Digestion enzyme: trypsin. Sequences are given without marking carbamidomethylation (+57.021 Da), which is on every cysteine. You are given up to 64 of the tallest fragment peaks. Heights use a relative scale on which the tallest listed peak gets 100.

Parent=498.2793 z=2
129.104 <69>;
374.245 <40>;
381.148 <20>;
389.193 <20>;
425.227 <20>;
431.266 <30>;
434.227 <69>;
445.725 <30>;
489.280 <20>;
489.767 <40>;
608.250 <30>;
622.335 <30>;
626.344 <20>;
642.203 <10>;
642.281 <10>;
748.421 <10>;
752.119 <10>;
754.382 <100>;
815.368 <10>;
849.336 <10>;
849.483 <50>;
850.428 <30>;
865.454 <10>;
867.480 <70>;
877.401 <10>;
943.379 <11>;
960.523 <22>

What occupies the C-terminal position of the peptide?
The residue is lysine (K).

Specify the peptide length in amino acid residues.
A total of 9 residues.

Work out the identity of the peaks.
129.104 y1-H2O, 374.245 y3, 425.227 b8++, 434.227 y8++, 489.280 y4, 489.767 precursor-NH3++, 622.335 b6, 626.344 y5, 754.382 y7, 849.483 b8, 850.428 y8-NH3, 867.480 y8

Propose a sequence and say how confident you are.
- KLGAHDNLK [almost certain, 99%]

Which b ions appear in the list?
b6 and b8.